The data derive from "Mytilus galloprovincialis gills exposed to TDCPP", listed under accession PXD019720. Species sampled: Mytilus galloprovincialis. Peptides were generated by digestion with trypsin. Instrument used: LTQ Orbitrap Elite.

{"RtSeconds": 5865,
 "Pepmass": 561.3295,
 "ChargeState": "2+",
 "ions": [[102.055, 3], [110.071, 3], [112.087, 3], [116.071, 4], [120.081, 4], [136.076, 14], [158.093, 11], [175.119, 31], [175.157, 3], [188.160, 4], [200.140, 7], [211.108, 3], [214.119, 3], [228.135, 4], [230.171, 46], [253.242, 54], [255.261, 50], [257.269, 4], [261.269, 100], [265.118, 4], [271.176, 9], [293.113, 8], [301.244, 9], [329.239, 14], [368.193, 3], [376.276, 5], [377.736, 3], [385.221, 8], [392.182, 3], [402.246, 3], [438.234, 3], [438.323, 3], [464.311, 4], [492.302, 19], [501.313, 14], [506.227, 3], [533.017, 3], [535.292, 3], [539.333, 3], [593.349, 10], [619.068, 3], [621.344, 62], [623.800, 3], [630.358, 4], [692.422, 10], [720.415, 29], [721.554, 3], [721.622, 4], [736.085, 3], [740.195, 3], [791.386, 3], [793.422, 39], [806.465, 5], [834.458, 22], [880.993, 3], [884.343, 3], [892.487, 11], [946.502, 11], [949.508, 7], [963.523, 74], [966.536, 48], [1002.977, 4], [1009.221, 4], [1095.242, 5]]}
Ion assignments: 175.119 y1; 402.246 y3; 501.313 y4; 630.358 y5; 793.422 y6; 329.239 b1; 492.302 b2; 621.344 b3; 720.415 b4; 834.458 b5; 158.093 y1-17; 271.176 y2-17; 385.221 y3-17; 301.244 a1; 464.311 a2; 593.349 a3; 692.422 a4; 806.465 a5; 392.182 internal-YEV; 506.227 internal-YEVN; 102.055 imm E; 112.087 imm R-17; 136.076 imm Y; 230.171 cleaved tag
Top candidate: [TMT6plex]-VYEVNLR [near certain]
Modifications: a TMT 6/10/11-plex tag on the N-terminus; Elemental formula: C48[13C]4H85N12[15N]O14; Precursor mass error: +0.1 ppm